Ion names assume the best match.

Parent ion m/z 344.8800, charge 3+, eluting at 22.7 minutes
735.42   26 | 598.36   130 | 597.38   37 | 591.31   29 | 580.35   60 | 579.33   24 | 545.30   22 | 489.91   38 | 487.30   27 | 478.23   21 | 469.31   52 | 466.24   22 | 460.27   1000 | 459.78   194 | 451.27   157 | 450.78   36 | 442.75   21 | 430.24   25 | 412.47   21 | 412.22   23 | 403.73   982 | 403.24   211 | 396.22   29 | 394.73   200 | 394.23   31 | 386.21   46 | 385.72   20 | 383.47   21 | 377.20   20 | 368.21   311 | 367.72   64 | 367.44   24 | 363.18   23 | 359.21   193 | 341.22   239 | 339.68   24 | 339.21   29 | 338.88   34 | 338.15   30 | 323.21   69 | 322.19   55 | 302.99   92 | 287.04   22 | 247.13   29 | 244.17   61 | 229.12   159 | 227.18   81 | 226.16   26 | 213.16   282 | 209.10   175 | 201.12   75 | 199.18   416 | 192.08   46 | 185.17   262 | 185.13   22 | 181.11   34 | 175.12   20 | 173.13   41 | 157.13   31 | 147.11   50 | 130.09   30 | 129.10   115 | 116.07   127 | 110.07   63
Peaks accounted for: y1 +K (147.11), y2 +P (244.17), y3 +P (341.22), y4 +K (469.31), y5 +Q[Deamidated] (598.36), y6 +H (735.42), y6++ (368.21), y7++ +A (403.73), y8++ +L (460.27), b2 +LL (227.18), y1-H2O (129.10), y1-NH3 (130.09), y2-H2O (226.16), y3-H2O (323.21), a2 (199.18), precursor-H2O+++ (338.88), precursor-NH3+++ (339.21), internal LA-CO (157.13), internal AH-CO (181.11), internal LA (185.13), internal AH (209.10), internal LAH (322.19), internal AHQ[Deamidated] (338.15), internal AHQ[Deamidated]K (466.24), immonium H (110.07)
Candidates:
1. LLAHQ[Deamidated]KPPK 0.99
Molecular formula: C48H81N13O12
Calculated monoisotopic mass: 1031.6128 Da
Matched intensity: 59%
Bond coverage: 8 of 8
Source protein: ATP-dependent 6-phosphofructokinase, liver type (PFKL, P17858)
Protein positions: 387-395
Organism: Homo sapiens
Precursor neutral mass: 1031.618 Da

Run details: The biological material was derived from Homo sapiens. The peptides result from digestion with trypsin. Precursors were fragmented using HCD.